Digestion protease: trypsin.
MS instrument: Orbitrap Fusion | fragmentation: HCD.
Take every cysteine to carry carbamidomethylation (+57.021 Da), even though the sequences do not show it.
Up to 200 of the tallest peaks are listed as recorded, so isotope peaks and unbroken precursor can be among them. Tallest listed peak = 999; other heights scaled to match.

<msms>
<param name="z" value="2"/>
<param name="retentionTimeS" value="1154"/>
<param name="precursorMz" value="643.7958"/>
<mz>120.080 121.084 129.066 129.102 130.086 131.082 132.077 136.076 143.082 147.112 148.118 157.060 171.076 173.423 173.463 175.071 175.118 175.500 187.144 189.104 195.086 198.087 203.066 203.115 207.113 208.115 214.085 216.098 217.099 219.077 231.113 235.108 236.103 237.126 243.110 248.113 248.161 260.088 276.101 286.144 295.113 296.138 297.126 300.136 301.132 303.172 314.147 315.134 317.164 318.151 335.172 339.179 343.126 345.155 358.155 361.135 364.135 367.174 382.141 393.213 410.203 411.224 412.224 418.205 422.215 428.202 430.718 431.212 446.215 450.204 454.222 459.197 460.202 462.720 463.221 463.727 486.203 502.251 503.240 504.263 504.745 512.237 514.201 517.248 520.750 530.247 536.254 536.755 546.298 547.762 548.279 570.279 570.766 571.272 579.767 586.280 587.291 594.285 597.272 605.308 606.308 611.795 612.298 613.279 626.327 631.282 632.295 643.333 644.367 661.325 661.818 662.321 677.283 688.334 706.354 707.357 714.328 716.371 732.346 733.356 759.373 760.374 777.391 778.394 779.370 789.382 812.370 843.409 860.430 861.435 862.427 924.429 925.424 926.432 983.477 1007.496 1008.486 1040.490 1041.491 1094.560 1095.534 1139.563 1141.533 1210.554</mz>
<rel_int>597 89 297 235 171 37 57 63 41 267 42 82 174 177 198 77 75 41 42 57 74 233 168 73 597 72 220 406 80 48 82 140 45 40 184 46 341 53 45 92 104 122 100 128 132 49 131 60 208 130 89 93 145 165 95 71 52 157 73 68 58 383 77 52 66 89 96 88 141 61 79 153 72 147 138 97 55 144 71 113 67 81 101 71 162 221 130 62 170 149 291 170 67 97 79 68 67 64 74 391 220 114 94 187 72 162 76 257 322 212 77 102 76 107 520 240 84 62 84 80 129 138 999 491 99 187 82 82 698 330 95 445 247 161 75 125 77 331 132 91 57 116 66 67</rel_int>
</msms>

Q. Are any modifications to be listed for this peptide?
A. Yes (oxidation on M5).

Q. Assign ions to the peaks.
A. [(777.39, "y7"), (860.43, "y8-CH4SO"), (120.08, "imm. F"), (706.35, "y6"), (778.39, "y7 iso1"), (924.43, "y8"), (216.10, "b3"), (605.31, "y5"), (411.22, "y3"), (248.16, "y2"), (861.44, "y8-CH4SO iso1"), (129.07, "b2"), (548.28, "y4"), (147.11, "y1"), (707.36, "y6 iso1"), (129.10, "y1-H2O"), (198.09, "b3-H2O"), (606.31, "y5 iso1"), (130.09, "y1-NH3"), (345.16, "b4-H2O"), (367.17, "int(ATGH)"), (459.20, "int(TGHY)"), (462.72, "y8^2"), (463.22, "y8^2 iso1"), (760.37, "y7-NH3"), (536.25, "y9^2"), (759.37, "y7-H2O"), (1007.50, "y9-CH4SO"), (296.14, "int(TGH)"), (611.80, "parent-CH4SO^2"), (688.33, "y6-H2O"), (463.73, "y8^2 iso2"), (430.72, "y8-CH4SO^2"), (358.16, "int(GHY)"), (612.30, "parent-CH4SO^2 iso1"), (121.08, "imm. F iso1"), (812.37, "b9-CH4SO"), (217.10, "b3 iso1"), (579.77, "y10^2"), (412.22, "y3 iso1"), (382.14, "int(SFM(ox))"), (460.20, "int(TGHY) iso1"), (393.21, "y3-H2O"), (587.29, "y5-H2O"), (570.77, "y10-H2O^2"), (136.08, "imm. Y"), (536.76, "y9^2 iso1"), (364.14, "int(SFM(ox)-H2O)"), (148.12, "y1 iso1")]

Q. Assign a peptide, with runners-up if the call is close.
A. GASFM(ox)ATGHYTK
Conf.: 99%

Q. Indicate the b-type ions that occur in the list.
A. b2 and b3.